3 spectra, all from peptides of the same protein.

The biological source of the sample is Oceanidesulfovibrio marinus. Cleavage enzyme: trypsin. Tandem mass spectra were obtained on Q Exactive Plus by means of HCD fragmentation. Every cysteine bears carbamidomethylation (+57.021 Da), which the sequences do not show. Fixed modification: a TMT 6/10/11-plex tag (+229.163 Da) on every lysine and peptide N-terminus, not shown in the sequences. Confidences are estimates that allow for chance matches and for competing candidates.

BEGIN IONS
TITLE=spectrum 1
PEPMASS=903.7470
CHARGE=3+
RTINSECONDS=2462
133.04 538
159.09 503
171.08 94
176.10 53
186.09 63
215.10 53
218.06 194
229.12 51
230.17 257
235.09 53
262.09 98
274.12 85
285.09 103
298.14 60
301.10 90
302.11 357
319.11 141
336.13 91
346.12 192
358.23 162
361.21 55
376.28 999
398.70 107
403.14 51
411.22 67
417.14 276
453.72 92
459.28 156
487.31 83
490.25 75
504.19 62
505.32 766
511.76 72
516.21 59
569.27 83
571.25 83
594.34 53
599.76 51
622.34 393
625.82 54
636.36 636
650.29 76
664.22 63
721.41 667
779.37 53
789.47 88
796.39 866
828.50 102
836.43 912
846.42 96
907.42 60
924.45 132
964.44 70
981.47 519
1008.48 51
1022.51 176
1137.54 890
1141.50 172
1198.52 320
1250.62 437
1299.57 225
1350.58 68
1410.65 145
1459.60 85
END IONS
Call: QTYVDWDLCTGCGQCMEK, probability 0.99
Peak assignments:
376.28	y_1 +K
505.32	y_2 +E
636.36	y_3 +M
796.39	y_4 +C
398.70	y_4^2+
924.45	y_5 +Q
981.47	y_6 +G
1141.50	y_7 +C
571.25	y_7^2+
1198.52	y_8 +G
599.76	y_8^2+
1299.57	y_9 +T
650.29	y_9^2+
1459.60	y_10 +C
358.23	b_1 +Q
459.28	b_2 +T
622.34	b_3 +Y
721.41	b_4 +V
836.43	b_5 +D
1022.51	b_6 +W
1137.54	b_7 +D
1250.62	b_8 +L
1410.65	b_9 +C
487.31	y_2-H2O
779.37	y_4-NH3
907.42	y_5-NH3
453.72	y_5-H2O^2+
964.44	y_6-NH3
594.34	a_3
186.09	internal GQ
215.10	internal VD
218.06	internal GC
229.12	internal DL
262.09	internal CT
274.12	internal LC
301.10	internal CTG-H2O
302.11	internal DW
319.11	internal CTG
346.12	internal CGQ
403.14	internal GCGQ
417.14	internal DWD
516.21	internal VDWD
133.04	immonium C(cam)
159.09	immonium W
230.17	intact tag

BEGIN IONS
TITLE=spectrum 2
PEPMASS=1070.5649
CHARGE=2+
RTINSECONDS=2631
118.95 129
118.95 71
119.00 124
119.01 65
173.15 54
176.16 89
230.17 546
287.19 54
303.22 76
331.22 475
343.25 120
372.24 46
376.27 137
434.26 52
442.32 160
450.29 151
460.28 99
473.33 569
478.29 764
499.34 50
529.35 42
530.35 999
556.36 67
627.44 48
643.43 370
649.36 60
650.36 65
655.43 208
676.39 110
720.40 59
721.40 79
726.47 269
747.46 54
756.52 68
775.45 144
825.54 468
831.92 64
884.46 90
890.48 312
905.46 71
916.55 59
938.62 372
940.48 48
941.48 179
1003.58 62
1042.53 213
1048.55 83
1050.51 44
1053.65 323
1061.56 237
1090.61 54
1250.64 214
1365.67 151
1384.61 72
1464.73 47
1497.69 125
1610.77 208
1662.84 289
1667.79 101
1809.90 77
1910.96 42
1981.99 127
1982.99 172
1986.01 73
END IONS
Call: TFPTVDCSSCILGPK, probability 0.99
Peak assignments:
376.27	y_1 +K
473.33	y_2 +P
530.35	y_3 +G
643.43	y_4 +L
756.52	y_5 +I
916.55	y_6 +C
1003.58	y_7 +S
1090.61	y_8 +S
1250.64	y_9 +C
1365.67	y_10 +D
1464.73	y_11 +V
1662.84	y_13 +PT
831.92	y_13^2+
1809.90	y_14 +F
905.46	y_14^2+
331.22	b_1 +T
478.29	b_2 +F
676.39	b_4 +PT
775.45	b_5 +V
890.48	b_6 +D
1050.51	b_7 +C
1384.61	b_10 +SSC
1497.69	b_11 +I
1610.77	b_12 +L
1667.79	b_13 +G
460.28	b_2-H2O
303.22	a_1
450.29	a_2
747.46	a_5
1061.56	precursor-H2O^2+
230.17	intact tag

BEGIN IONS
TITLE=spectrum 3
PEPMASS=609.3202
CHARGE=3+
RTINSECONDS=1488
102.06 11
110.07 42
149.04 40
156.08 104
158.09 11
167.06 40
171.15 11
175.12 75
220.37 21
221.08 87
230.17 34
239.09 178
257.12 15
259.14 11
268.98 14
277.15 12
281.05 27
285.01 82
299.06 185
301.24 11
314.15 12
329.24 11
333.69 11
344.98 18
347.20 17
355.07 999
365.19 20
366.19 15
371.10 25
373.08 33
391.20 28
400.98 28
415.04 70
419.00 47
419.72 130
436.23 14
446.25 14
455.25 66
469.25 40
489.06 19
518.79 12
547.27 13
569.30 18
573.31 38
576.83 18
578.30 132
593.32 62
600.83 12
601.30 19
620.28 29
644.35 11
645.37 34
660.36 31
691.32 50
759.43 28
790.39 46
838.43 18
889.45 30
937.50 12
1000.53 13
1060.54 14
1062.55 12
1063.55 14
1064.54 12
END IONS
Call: EHGLDGVVVASCTPR, probability 0.99
Peak assignments:
175.12	y_1 +R
620.28	y_5
691.32	y_6 +A
790.39	y_7 +V
889.45	y_8 +V
277.15	b_3^2+ +EHG
333.69	b_4^2+ +L
391.20	b_5^2+ +D
838.43	b_6 +G
419.72	b_6^2+
937.50	b_7 +V
469.25	b_7^2+
518.79	b_8^2+ +V
158.09	y_1-NH3
436.23	y_8-H2O^2+
102.06	immonium E
110.07	immonium H
230.17	intact tag
Likely interfering peptide: VEDALNATR [z=2] - y_3 347.20, b_3 573.31, b_4 644.35, y_6 645.37

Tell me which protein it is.
Disulfide reductase (DQK91_21720, A0A6P1ZBR9).

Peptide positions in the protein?
EHGLDGVVVASCTPR (57-71), TFPTVDCSSCILGPK (184-198), QTYVDWDLCTGCGQCMEK (234-251).

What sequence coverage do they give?
7%, that is 48 of 659 residues.